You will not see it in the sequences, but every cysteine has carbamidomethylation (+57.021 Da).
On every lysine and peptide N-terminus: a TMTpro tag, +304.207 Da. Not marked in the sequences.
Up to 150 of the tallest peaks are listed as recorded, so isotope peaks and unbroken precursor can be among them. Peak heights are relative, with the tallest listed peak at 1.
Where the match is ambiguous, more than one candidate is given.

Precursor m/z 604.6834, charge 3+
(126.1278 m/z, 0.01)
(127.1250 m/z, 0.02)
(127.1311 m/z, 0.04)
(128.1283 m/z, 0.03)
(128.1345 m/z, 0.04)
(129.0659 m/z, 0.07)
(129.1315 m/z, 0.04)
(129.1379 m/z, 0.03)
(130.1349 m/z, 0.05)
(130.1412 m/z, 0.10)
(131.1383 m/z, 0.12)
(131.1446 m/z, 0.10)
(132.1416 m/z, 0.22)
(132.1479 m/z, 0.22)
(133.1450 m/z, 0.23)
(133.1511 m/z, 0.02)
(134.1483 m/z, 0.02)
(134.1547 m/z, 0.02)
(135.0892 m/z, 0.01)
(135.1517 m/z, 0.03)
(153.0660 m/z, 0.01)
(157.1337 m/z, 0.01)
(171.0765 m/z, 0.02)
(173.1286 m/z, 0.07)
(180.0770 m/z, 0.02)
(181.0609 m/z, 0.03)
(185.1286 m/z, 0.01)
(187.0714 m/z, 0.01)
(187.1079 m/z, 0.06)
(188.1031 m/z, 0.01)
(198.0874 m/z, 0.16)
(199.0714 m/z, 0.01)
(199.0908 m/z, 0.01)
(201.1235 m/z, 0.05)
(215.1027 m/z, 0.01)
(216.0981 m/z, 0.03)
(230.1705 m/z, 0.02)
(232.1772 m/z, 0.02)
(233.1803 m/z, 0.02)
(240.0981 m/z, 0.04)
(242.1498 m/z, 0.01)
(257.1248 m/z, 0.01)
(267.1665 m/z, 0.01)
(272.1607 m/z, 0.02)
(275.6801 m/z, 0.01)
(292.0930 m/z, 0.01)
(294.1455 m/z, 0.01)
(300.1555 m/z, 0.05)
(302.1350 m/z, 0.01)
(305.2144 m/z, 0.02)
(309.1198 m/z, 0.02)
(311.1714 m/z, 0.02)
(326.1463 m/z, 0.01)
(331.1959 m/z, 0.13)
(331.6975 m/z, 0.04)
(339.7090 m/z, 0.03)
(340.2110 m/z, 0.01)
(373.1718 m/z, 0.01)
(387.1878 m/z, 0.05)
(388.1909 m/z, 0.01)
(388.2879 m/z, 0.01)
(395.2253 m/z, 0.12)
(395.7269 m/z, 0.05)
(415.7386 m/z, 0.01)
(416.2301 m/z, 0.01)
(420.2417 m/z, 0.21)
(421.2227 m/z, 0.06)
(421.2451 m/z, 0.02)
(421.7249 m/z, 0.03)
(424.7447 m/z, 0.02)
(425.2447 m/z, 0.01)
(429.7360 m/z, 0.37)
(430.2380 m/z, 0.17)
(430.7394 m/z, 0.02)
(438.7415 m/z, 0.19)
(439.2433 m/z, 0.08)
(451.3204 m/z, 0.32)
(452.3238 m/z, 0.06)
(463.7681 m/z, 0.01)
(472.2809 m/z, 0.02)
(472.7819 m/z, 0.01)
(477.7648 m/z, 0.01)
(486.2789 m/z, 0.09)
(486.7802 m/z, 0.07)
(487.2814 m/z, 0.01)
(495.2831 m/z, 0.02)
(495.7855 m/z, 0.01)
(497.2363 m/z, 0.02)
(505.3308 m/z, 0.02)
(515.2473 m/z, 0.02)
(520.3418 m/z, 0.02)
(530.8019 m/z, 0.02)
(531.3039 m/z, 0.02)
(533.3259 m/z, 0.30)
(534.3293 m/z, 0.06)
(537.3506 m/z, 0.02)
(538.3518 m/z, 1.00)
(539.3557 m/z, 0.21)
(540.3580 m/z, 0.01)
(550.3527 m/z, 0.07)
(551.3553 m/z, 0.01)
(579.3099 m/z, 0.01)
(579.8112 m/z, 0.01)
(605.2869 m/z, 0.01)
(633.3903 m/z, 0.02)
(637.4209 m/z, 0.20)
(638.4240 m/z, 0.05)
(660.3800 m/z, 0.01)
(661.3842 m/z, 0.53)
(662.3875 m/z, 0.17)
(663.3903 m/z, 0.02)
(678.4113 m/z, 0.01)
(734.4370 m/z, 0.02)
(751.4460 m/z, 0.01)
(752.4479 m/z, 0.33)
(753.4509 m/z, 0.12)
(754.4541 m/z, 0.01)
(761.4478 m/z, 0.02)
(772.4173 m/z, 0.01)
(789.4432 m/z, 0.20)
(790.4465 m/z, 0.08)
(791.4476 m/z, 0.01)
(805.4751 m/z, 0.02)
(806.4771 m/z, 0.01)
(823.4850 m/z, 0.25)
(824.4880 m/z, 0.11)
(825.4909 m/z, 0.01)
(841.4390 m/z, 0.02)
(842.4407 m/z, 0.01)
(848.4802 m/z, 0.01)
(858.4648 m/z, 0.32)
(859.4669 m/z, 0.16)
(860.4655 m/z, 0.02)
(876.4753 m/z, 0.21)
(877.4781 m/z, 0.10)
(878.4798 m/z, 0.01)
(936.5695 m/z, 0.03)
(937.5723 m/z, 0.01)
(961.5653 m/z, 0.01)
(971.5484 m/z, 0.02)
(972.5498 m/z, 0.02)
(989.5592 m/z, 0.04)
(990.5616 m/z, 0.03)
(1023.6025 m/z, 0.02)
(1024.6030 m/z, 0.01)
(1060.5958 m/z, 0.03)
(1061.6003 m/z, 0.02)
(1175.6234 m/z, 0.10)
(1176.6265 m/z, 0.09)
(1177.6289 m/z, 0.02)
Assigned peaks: 451.32 = y1 +K, 538.35 = y2 +S, 637.42 = y3 +V, 752.45 = y4 +D, 823.49 = y5 +A, 936.57 = y6 +L, 1023.60 = y7 +S, 420.24 = b1 +D, 533.33 = b2 +I, 661.38 = b3 +Q, 789.44 = b4 +Q, 876.48 = b5 +S, 989.56 = b6 +L, 1060.60 = b7 +A, 1175.62 = b8 +D, 520.34 = y2-H2O, 734.44 = y4-H2O, 805.48 = y5-H2O, 772.42 = b4-NH3, 858.46 = b5-H2O, 971.55 = b6-H2O, 505.33 = a2, 633.39 = a3, 761.45 = a4, 848.48 = a5, 961.57 = a6, 157.13 = int. LA-CO, 173.13 = int. SL-CO, 185.13 = int. LA, 187.07 = int. AD, 187.11 = int. VS, 188.10 = int. QS-CO, 198.09 = int. QS-H2O, 201.12 = int. SL, 215.10 = int. DV, 216.10 = int. QS, 242.15 = int. IQ, 257.12 = int. QQ, 272.16 = int. SLA, 300.16 = int. LAD, 302.14 = int. DVS, 373.17 = int. ADVS, 387.19 = int. SLAD, 305.21 = tag ion, 126.13 = reporter ion, 127.13 = reporter ion, 127.13 = reporter ion, 128.13 = reporter ion, 128.13 = reporter ion, 129.13 = reporter ion, 129.14 = reporter ion, 130.13 = reporter ion, 130.14 = reporter ion, 131.14 = reporter ion, 131.14 = reporter ion, 132.14 = reporter ion, 132.15 = reporter ion, 133.15 = reporter ion, 133.15 = reporter ion, 134.15 = reporter ion, 134.15 = reporter ion, 135.15 = reporter ion, 199.09 = int. QS-H2O M+1, 388.19 = int. SLAD M+1, 421.25 = b1 M+1, 452.32 = y1 M+1, 534.33 = b2 M+1, 539.36 = y2 M+1, 540.36 = y2 M+2, 638.42 = y3 M+1, 662.39 = b3 M+1, 663.39 = b3 M+2, 753.45 = y4 M+1, 754.45 = y4 M+2, 790.45 = b4 M+1, 791.45 = b4 M+2, 806.48 = y5-H2O M+1, 824.49 = y5 M+1, 825.49 = y5 M+2, 859.47 = b5-H2O M+1, 860.47 = b5-H2O M+2, 877.48 = b5 M+1, 878.48 = b5 M+2, 937.57 = y6 M+1, 972.55 = b6-H2O M+1, 990.56 = b6 M+1, 1024.60 = y7 M+1, 1061.60 = b7 M+1, 1176.63 = b8 M+1, 1177.63 = b8 M+2
Plausible peptides:
  DIQQSLADVSK	near certain
Mods: only the fixed ones
Molecular formula: C66[13C]14H136N16[15N]4O26
Theoretical neutral mass: 1811.0286 Da
Error: -0.1 ppm
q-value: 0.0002
Organism: Mus musculus
Measured neutral mass: 1811.028 Da

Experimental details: The sample was sourced from Mus musculus. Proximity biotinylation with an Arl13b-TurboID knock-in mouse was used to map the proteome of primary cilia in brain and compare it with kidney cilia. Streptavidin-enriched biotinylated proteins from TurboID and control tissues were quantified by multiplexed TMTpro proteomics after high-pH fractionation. Sample details: extract: streptavidin-enriched biotinylated proteins; fraction: fraction 5. Cleavage enzyme: trypsin. Fragmentation mode: HCD.